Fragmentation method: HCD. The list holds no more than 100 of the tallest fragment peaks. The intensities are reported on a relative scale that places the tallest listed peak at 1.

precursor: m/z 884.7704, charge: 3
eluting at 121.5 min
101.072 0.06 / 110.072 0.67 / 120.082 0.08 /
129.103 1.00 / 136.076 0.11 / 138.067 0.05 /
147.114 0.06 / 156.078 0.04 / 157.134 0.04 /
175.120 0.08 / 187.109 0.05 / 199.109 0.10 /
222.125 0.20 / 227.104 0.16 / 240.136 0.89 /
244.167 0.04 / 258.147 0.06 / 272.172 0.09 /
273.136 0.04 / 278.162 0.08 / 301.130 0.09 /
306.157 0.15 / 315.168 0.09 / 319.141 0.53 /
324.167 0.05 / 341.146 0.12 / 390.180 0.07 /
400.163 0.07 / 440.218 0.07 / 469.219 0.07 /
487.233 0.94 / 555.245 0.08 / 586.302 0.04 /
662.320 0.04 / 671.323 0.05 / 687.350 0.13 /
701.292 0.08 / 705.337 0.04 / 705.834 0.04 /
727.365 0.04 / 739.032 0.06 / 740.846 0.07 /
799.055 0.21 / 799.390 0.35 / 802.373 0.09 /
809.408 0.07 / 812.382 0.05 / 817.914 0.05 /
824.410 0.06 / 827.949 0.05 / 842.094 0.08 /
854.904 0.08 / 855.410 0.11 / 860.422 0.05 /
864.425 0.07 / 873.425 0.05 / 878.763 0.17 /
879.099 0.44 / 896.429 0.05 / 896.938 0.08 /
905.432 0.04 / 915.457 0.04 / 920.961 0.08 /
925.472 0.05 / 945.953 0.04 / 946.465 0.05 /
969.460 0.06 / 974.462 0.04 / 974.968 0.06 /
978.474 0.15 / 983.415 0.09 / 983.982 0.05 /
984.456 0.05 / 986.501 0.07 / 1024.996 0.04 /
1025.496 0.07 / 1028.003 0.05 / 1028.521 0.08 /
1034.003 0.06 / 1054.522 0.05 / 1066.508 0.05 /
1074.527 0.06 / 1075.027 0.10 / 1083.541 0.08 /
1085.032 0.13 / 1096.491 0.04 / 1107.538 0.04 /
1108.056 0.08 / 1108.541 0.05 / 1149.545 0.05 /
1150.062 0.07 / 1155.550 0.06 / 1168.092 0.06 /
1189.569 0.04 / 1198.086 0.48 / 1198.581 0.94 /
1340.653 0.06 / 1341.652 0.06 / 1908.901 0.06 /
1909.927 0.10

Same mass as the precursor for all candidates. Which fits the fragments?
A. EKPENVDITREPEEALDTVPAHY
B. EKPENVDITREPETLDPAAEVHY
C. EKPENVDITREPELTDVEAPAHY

Answer: A

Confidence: very high, 99%
Ions assigned:
319.141 y2 +HY
390.180 y3 +A
487.233 y4 +P
586.302 y5 +V
687.350 y6 +T
802.373 y7 +D
915.457 y8 +L
986.501 y9 +A
1341.652 y12 +PEE
671.323 y12++
864.425 y15++ +TRE
920.961 y16++ +I
978.474 y17++ +D
1028.003 y18++ +V
1085.032 y19++ +N
1149.545 y20++ +E
1198.086 y21++ +P
799.055 y21+++
258.147 b2 +EK
812.382 b7
925.472 b8 +I
1034.003 b18++
1083.541 b19++ +V
301.130 y2-H2O
469.219 y4-H2O
662.320 y12-H2O++
855.410 y15-H2O++
969.460 y17-H2O++
1189.569 y21-NH3++
240.136 b2-H2O
860.422 b15-H2O++
974.462 b17-H2O++
974.968 b17-NH3++
1024.996 b18-H2O++
1025.496 b18-NH3++
1074.527 b19-H2O++
1075.027 b19-NH3++
878.763 precursor-H2O+++
879.099 precursor-NH3+++
199.109 internal PE-CO
227.104 internal PE
306.157 internal PAH
341.146 internal PEN
440.218 internal PENV
555.245 internal PENVD
110.072 Imm-H
136.076 Imm-Y
799.390 y21+++ isotope
1198.581 y21++ isotope